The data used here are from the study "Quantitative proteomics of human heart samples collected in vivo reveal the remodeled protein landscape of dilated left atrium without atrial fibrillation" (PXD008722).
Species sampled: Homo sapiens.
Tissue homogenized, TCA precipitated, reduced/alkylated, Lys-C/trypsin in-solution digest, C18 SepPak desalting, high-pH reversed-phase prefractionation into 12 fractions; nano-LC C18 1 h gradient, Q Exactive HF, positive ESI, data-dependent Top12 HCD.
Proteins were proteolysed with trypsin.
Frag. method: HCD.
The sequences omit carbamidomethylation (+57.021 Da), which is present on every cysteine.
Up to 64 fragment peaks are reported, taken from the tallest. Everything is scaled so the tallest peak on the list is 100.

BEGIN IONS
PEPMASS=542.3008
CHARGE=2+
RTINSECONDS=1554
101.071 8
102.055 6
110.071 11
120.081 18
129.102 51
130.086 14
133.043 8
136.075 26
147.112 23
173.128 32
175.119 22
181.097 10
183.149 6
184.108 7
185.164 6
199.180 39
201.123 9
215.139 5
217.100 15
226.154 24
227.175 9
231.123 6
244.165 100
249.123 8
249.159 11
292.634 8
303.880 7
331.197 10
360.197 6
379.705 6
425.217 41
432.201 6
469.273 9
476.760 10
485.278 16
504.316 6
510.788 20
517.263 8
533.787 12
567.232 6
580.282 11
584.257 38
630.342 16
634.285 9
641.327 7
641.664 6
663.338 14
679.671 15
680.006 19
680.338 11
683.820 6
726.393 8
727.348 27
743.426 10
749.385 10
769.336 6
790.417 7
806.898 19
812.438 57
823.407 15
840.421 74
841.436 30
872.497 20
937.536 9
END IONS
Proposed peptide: NPPRDFLPK (prob. 99%)
PTMs: none | Elemental formula: C50H78N14O13 | Calculated mass: 1082.5873 Da | Mass error: -0.2 ppm | Share of listed intensity explained: 33% | Protein match: MICOS complex subunit MIC27 (APOOL, Q6UXV4) | Species: Homo sapiens | Residues the ladder does not order: P3-D5
Interpreted peaks: 120.081 imm(F); 129.102 y1-H2O; 130.086 y1-NH3; 147.112 y1; 184.108 a2; 226.154 y2-H2O; 244.165 y2; 476.760 y8-NH3 2+; 485.278 y8 2+; 504.316 y4; 533.787 precursor-NH3 2+; 580.282 b5; 726.393 internal PPRDFL; 727.348 b6; 823.407 b7-NH3; 872.497 y7
Another precursor seems to contribute: M[Oxidation]PPLIADSPK (2+, m/z 542.79): 331.197 y3; 517.263 y5; 630.342 y6; 743.426 y7; 937.536 y9